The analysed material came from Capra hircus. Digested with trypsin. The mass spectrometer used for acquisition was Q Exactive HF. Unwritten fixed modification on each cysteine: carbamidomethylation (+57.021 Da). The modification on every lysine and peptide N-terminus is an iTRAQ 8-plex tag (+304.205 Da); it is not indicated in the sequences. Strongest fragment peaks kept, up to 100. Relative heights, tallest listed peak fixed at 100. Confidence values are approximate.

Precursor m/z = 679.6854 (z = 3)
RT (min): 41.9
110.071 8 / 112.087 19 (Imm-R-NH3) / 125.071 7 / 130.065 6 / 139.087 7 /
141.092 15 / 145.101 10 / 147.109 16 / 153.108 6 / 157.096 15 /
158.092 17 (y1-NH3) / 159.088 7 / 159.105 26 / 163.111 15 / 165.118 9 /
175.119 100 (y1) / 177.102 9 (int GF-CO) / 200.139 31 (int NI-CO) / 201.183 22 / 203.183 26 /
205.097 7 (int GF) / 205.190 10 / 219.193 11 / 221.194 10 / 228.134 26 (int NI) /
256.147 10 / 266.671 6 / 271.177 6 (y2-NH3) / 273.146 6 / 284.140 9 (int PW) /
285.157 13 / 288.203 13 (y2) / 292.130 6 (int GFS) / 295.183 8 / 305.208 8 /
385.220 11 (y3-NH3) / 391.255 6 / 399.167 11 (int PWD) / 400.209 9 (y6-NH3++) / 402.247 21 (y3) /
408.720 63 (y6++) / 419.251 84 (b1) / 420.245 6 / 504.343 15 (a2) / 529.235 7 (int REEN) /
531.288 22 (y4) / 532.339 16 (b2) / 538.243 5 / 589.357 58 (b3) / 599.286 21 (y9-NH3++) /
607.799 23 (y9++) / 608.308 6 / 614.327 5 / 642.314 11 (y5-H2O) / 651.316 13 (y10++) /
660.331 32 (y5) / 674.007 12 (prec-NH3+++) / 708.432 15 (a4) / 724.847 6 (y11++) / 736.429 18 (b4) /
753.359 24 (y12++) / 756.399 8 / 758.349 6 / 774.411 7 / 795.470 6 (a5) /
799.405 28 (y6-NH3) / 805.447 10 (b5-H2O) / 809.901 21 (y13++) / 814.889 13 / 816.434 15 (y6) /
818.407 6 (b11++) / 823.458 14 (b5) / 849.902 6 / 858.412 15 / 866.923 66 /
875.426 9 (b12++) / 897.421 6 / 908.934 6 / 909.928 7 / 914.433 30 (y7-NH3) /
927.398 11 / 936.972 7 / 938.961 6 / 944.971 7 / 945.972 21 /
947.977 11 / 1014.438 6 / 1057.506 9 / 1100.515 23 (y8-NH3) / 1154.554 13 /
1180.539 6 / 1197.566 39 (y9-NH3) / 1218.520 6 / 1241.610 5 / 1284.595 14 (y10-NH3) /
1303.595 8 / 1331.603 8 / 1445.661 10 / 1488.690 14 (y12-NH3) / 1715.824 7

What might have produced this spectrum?
NLGFSPWDREENIR, 0.99

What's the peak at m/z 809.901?
What appears at m/z 809.901 is y13++, namely the last 13 residues (LGFSPWDREENIR), charge 2+.

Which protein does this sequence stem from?
Uncharacterized protein (A0A8C2R5Z9), residues 121 to 134 (shared; other genes: 3).

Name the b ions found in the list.
b1, b2, b3, b4, b5, b11 and b12.

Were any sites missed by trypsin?
1, located after R9.